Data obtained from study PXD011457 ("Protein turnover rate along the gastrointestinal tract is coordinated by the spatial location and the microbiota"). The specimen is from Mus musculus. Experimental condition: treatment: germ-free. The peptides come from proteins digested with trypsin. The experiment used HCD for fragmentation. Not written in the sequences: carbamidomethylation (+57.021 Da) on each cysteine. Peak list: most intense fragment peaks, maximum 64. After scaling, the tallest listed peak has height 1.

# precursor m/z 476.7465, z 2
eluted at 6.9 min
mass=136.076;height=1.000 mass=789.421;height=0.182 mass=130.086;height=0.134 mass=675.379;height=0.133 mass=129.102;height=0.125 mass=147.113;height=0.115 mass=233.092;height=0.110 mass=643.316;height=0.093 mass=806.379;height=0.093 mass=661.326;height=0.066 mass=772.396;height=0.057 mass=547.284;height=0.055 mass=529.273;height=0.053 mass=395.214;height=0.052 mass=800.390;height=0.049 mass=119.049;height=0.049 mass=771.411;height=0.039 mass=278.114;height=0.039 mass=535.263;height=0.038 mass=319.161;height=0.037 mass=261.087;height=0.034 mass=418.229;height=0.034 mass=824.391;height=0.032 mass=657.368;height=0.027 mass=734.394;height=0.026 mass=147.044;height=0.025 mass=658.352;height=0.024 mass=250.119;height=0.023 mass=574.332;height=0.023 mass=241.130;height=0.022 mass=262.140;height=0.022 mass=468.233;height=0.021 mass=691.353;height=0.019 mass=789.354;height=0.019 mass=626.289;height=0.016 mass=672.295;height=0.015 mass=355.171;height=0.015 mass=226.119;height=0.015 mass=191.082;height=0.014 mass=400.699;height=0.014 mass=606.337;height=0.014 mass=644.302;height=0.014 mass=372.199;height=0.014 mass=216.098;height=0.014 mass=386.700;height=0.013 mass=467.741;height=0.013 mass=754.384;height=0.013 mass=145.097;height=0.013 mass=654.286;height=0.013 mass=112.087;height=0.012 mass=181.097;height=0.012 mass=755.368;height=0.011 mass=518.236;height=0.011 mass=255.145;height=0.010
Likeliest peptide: YNTRVGDK [near certain, 99%]
Molecular formula: C40H65N13O14; Calculated mass: 951.4774 Da; Order not shown by the fragments: none
Ions assigned: 112.087 imm. R-NH3; 129.102 y1-H2O+; 130.086 y1-NH3+; 136.076 imm. Y; 147.113 y1+; 216.098 int(NT); 250.119 a2+; 261.087 b2-NH3+; 262.140 y2+; 278.114 b2+; 319.161 y3+; 372.199 int(NTR); 386.700 y7-NH3++; 395.214 y7++; 418.229 y4+; 467.741 parent-H2O++; 468.233 parent-NH3++; 518.236 b4-NH3+; 535.263 b4+; 574.332 y5+; 657.368 y6-H2O+; 658.352 y6-NH3+; 675.379 y6+; 691.353 b6+; 771.411 y7-H2O+; 772.396 y7-NH3+; 789.354 b7-NH3+; 789.421 y7+; 806.379 b7+